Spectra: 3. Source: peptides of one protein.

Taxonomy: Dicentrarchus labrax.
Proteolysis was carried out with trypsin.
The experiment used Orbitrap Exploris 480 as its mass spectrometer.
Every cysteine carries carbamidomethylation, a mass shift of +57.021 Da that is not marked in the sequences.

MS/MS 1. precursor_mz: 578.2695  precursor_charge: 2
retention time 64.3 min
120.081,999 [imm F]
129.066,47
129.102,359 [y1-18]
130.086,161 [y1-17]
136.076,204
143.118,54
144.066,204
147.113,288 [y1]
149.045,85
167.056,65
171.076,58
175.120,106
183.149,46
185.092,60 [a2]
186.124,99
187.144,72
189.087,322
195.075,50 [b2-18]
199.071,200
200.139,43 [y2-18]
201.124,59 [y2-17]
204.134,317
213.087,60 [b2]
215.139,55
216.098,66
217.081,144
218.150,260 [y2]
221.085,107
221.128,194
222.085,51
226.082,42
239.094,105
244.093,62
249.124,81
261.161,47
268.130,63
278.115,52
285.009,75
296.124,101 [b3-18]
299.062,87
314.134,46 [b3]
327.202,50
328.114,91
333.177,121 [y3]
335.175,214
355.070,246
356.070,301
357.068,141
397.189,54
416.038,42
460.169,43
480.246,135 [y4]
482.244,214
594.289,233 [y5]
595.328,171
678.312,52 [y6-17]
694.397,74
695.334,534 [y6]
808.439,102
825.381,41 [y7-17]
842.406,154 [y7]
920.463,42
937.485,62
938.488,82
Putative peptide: [-17.0265]-QTTFTNFDAK
Assignment confidence: high, 99%
Further peaks fit a co-eluting peptide: DTENVLFMGK, charge 2, m/z 577.28; its peaks: y2 = 204.134, b2 = 217.081, y3 = 335.175, b4 = 460.169, y4 = 482.244, y5 = 595.328, y6 = 694.397, y7 = 808.439, y8 = 937.485

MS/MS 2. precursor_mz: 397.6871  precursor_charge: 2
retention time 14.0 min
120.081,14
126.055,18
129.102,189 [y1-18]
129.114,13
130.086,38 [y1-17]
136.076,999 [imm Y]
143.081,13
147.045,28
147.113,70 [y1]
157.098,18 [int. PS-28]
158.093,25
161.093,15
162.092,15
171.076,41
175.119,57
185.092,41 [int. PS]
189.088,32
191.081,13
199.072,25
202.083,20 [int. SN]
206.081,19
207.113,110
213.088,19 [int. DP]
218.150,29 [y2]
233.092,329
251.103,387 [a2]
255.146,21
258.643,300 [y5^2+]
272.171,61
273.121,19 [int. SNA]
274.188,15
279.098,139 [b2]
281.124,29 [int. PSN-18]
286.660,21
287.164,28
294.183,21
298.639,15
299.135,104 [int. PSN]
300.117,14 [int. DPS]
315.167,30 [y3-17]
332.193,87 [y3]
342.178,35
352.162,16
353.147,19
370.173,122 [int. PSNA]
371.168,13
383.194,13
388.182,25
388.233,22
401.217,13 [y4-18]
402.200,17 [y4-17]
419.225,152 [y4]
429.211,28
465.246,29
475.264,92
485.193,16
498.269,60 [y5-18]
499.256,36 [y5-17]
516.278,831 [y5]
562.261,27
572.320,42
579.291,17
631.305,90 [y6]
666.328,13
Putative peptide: YDPSNAK
Assignment confidence: high, 99%

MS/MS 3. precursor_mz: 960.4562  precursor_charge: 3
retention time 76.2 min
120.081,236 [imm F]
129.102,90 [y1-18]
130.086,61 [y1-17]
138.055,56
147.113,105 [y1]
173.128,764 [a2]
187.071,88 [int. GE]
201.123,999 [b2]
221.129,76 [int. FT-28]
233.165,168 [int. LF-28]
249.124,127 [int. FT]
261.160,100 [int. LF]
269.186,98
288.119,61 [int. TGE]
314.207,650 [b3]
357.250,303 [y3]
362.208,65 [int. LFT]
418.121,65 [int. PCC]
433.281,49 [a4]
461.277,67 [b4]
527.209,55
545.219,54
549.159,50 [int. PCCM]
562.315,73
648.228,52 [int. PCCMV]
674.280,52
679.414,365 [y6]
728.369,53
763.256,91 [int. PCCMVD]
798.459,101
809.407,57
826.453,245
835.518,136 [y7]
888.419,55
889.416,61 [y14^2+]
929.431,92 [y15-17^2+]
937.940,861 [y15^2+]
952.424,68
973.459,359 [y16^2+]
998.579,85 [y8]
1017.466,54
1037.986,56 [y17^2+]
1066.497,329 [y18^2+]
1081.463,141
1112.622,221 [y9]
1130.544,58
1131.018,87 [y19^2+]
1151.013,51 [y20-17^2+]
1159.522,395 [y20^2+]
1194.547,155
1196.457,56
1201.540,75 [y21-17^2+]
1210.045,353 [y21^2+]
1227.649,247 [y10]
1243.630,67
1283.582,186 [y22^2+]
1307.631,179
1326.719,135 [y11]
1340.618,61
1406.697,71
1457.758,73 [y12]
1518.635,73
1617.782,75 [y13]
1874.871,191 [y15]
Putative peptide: SLLFTGEGEAPCCMVDNYRPPQPLK
Assignment confidence: high, 99%
Further peaks fit a co-eluting peptide: MGPTEVLIEM[+15.9949]QDWTGAK, charge 2, m/z 961.46; its peaks: b7 = 728.369, y8 = 952.424, y9 = 1081.463, y10 = 1194.547, y11 = 1307.631, y12 = 1406.697

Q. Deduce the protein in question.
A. Carbonic anhydrase (cahz, A0A8P4KG53).

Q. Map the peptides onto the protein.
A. YDPSNAK (51-57), QTTFTNFDAK (172-181), SLLFTGEGEAPCCMVDNYRPPQPLK (227-251).

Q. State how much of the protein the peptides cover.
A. Residue count: 42 covered of 260 total (16%).